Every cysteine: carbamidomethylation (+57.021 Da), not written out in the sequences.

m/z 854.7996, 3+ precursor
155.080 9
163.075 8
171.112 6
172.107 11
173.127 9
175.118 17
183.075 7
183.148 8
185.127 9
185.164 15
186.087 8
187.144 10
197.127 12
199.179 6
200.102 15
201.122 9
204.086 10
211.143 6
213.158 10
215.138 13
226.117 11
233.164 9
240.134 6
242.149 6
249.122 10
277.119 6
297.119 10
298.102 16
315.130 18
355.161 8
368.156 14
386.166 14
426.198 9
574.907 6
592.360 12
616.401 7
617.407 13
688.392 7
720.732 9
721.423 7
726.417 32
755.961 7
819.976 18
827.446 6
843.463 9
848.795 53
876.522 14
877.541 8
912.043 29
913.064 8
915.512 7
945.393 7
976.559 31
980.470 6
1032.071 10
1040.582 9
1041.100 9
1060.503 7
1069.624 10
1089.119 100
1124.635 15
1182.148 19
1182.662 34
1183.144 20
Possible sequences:
1. QADAPQEALQVLDIVLRELPTSR [near certain, 99%]
Molecular formula: C111H188N32O37; Backbone bonds with an ion: 10 of 22; Observed mass: 2561.377 Da; Residues the ladder does not order: Q1-A2, Q10-D13, I14-S22
Peak assignments: 1089.12 = y19++; 848.80 = parent-H2O+++; 976.56 = y17++; 912.04 = y16++; 1182.15 = y21++; 819.98 = y14++; 315.13 = b3; 175.12 = y1; 298.10 = b3-NH3; 185.16 = int(VL-CO); 200.10 = b2; 1124.64 = y20++; 368.16 = b4-H2O; 386.17 = b4; 876.52 = y15++; 592.36 = y10++; 226.12 = int(PQ); 172.11 = a2; 1032.07 = y18-NH3++; 213.16 = int(VL); 297.12 = b3-H2O; 185.13 = int(AL); 1040.58 = y18++; 426.20 = int(APQE); 183.15 = int(LP-CO); 355.16 = int(PQE); 183.08 = b2-NH3; 242.15 = int(LQ); 211.14 = int(LP)

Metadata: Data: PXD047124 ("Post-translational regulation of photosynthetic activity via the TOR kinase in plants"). Sample origin: Nicotiana benthamiana. The proteins underwent trypsin digestion. Precursors were fragmented using HCD; instrument: Q Exactive.